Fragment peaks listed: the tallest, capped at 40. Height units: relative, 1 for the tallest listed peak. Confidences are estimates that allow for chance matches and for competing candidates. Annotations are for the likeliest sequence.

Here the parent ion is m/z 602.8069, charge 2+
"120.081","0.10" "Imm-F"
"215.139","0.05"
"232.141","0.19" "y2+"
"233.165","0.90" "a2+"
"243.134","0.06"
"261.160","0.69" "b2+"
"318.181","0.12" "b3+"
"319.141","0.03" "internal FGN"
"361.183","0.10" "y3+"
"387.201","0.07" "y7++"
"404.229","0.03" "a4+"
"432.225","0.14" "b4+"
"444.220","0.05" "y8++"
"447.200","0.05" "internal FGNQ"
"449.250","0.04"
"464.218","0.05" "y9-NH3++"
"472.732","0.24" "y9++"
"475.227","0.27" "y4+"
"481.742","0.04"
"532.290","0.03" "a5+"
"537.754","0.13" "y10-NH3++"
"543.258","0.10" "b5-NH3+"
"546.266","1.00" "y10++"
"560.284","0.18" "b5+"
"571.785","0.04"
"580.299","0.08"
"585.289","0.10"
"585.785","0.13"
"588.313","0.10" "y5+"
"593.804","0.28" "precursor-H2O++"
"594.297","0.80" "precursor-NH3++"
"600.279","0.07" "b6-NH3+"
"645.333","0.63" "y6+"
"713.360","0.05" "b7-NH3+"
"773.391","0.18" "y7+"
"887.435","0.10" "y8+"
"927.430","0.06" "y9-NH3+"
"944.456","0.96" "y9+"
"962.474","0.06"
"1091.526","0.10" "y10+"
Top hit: IFGNQGLNEGR
Probability: 0.99
Chemical formula: C51H81N17O17; Calculated monoisotopic mass: 1203.5996 Da; Neutral mass: 1203.599 Da; Stretches of unproven order: G10-R11

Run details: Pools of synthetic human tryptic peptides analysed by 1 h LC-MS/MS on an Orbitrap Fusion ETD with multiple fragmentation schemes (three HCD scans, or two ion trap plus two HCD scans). Sample details: run type: standard. Fragmentation | HCD. The peptides are synthetic standards.